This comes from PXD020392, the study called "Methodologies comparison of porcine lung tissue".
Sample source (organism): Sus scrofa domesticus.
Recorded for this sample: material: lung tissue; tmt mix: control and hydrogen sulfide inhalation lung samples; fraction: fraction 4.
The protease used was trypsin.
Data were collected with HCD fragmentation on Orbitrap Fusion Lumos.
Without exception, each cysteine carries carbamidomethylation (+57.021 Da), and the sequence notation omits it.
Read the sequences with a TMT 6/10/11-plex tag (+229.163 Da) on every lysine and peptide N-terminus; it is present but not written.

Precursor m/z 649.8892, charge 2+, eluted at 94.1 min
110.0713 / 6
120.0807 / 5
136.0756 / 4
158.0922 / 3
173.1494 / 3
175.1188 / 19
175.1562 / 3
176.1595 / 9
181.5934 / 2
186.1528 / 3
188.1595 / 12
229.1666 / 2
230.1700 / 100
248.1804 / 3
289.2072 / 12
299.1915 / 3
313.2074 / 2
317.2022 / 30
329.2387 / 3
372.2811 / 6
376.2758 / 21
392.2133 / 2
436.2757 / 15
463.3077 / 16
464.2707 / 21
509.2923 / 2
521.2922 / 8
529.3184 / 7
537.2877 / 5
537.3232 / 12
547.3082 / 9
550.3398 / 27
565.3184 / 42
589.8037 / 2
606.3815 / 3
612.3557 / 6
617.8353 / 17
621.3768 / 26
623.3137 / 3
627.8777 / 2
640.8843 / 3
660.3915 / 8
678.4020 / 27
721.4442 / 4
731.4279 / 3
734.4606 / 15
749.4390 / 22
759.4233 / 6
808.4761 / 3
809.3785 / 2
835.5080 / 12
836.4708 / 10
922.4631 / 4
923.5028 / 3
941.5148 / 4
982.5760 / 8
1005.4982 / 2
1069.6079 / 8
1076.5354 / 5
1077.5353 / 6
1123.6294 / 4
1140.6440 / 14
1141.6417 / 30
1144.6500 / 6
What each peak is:
120.0807 → F immonium
230.1700 → whole tag
289.2072 → a1
317.2022 → b1
376.2758 → y1
436.2757 → a2
463.3077 → y2
464.2707 → b2
537.3232 → a3
547.3082 → b3-H2O
550.3398 → y3
565.3184 → b3
621.3768 → y4
640.8843 → prec-H2O(2+)
660.3915 → b4-H2O
678.4020 → b4
721.4442 → a5
731.4279 → b5-H2O
734.4606 → y5
749.4390 → b5
808.4761 → a6
835.5080 → y6
836.4708 → b6
923.5028 → b7
982.5760 → y7
Candidate: SFTLASSK
Estimated probability: 99%
Error: -0.7 ppm; Intensity explained: 66%; Bond coverage: 7 of 7; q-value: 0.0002; Stretches of unproven order: none